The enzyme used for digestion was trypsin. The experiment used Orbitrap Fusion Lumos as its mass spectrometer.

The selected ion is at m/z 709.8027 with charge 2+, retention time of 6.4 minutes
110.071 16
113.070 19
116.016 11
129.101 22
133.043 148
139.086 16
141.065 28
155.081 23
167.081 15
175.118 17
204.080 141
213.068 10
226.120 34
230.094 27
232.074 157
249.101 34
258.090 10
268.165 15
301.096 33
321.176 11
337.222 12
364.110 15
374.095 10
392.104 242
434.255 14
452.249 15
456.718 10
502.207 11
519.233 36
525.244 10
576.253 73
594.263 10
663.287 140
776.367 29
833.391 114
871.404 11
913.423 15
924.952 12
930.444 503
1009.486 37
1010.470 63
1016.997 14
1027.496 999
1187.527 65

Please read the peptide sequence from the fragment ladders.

Charge 2+ and m/z 709.8027 put the neutral mass of the precursor at 1417.591 Da.

For the y series, read from the C-terminus and start from water plus a proton (19.018):
y1 175.118: +156.100 = R
y? 519.233: +344.115 = an unassigned stretch
y? 576.253: +57.020 = G
y? 663.287: +87.034 = S
y? 776.367: +113.080 = L/I
y? 833.391: +57.024 = G
y? 930.444: +97.053 = P
y? 1027.496: +97.052 = P
y? 1187.527: +160.031 = C(+57.02)
Remainder from the last y ion to MH+: 231.07 = a mass that would fit A + C(+57.02)

Stepping through the b ions from the N-terminus, beginning from a proton (1.007):
b2 232.074: +231.067 = a mass that would fit A + C(+57.02)
b3 392.104: +160.030 = C(+57.02)

The steps fix {231.067}C(cam)PPGLSG{344.115}R, where a mass stands for residues that they leave open. Leu and Ile weigh the same, so both are written L.

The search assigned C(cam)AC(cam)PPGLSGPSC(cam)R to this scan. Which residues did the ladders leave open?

- C(cam)A: calculated 231.068, observed 231.067
- PSC(cam): calculated 344.115, observed 344.115
Its calculated mass is 1417.590 Da, and the precursor gives 1417.591.

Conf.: very strong, 99%
Peak labels: 133.043 -> a1 | 155.081 -> int. PG | 175.118 -> y1 | 204.080 -> a2 | 230.094 -> int. C(cam)P-CO | 232.074 -> b2 | 258.090 -> int. C(cam)P | 268.165 -> int. PGL | 364.110 -> a3 | 374.095 -> b3-H2O | 392.104 -> b3 | 452.249 -> int. PPGLS | 456.718 -> y9-H2O++ | 502.207 -> y4-NH3 | 519.233 -> y4 | 576.253 -> y5 | 594.263 -> y11++ | 663.287 -> y6 | 776.367 -> y7 | 833.391 -> y8 | 913.423 -> y9-NH3 | 930.444 -> y9 | 1009.486 -> y10-H2O | 1010.470 -> y10-NH3 | 1027.496 -> y10 | 1187.527 -> y11